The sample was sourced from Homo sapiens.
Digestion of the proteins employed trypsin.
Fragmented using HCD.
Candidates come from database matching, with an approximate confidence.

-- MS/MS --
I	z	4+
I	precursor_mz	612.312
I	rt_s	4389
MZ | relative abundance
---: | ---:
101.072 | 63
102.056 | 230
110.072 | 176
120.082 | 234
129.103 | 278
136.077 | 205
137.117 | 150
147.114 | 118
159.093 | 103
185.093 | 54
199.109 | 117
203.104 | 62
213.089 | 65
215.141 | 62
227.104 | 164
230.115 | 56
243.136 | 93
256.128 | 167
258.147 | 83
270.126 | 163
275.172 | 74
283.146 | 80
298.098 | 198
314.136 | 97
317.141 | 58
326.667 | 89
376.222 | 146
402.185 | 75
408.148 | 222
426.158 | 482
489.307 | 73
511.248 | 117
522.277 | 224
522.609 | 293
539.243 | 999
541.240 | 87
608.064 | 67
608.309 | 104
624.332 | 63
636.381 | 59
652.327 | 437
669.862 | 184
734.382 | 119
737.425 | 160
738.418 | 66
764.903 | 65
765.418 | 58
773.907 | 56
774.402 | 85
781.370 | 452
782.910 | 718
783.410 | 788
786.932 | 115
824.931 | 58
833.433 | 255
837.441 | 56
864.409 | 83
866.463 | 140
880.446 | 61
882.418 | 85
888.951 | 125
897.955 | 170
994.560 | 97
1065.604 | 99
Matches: {"HC[Carbamidomethyl]QLLETPESWAKETFLTQK": "99%"}
Modifications: carbamidomethylation on C2
Formula: C109H168N28O34S
Share of listed intensity explained: 85%
Bonds covered: 17 of 19
Source protein: Nuclear pore complex protein Nup98-Nup96 (NUP98, P52948)
Measured neutral mass: 2445.219 Da
Fragment matches: 101.07: imm. Q, 102.06: imm. E, 110.07: imm. H, 120.08: imm. F, 129.10: y_1-H2O, 147.11: y_1, 159.09: imm. W, 199.11: internal-TP, 215.14: internal-LT, 227.10: internal-PE, 230.12: internal-TQ, 243.14: internal-LE, 258.15: y_2-NH3, 270.13: b_4²⁺, 275.17: y_2, 298.10: b_2, 314.14: internal-PES, 326.67: b_5²⁺, 376.22: y_3, 402.19: internal-C[Carbamidomethyl]QL, 408.15: b_3-H2O, 426.16: b_3, 489.31: y_4, 511.25: a_4, 522.28: y_13³⁺, 522.61: y_13³⁺ 13C, 539.24: b_4, 624.33: a_5, 636.38: y_5, 652.33: b_5, 669.86: y_11²⁺, 734.38: y_12²⁺, 737.43: y_6, 773.91: y_13-H2O²⁺, 774.40: y_13-NH3²⁺, 781.37: b_6, 782.91: y_13²⁺, 783.41: y_13²⁺ 13C, 833.43: y_14²⁺, 864.41: b_7-H2O, 866.46: y_7, 882.42: b_7, 888.95: y_15-H2O²⁺, 897.96: y_15²⁺, 994.56: y_8, 1065.60: y_9